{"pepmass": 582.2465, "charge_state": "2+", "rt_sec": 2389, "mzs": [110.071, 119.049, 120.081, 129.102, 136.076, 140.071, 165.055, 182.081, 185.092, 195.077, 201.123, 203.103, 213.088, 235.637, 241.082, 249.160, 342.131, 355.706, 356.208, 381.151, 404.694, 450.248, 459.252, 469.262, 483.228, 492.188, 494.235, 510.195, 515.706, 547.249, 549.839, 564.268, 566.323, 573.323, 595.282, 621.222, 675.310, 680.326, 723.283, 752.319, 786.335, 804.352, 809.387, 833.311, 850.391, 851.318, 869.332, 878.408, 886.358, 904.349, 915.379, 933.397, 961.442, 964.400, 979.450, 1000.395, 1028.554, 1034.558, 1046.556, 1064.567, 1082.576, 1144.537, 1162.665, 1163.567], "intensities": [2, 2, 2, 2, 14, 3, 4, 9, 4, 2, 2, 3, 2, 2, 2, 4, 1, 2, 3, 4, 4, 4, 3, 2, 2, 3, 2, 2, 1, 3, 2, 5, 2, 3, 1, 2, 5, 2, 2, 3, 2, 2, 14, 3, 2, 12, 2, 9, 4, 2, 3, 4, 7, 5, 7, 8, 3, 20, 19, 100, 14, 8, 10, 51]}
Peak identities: [(182.081, "y1 +Y"), (547.249, "y4 +HDL"), (675.310, "y6 +GA"), (804.352, "y7 +E"), (933.397, "y8 +E"), (869.332, "b8"), (786.335, "y7-H2O"), (915.379, "y8-H2O"), (213.088, "b2-H2O"), (342.131, "b3-H2O"), (851.318, "b8-H2O"), (964.400, "b9-H2O"), (203.103, "a2"), (110.071, "imm(H)"), (136.076, "imm(Y)")]
Call: ETEEGAHDLY
Confidence in the match: 99%
Modified residues: none | Monoisotopic mass: 1162.4778 Da | Precursor error: +0.5 ppm | Explained intensity: 16% | Backbone bonds with an ion: 6 of 9 | Protein match: DNA-directed RNA polymerase III subunit RPC8 (POLR3H, Q9Y535) | Location: 132-141 | Observed mass: 1162.478 Da | Stretches of unproven order: E1-T2, G5-A6, H7-D8

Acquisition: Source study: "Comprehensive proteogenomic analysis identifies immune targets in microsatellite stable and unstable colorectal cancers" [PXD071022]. The origin of the sample is Homo sapiens. Sample details: material: primary tumor tissue (colon); clinical group: colorectal adenocarcinoma; extract: HLA class I peptides (W6/32 immunoprecipitation). The spectra come from peptides that were not subjected to protease digestion. The peptides were measured on Orbitrap Ascend.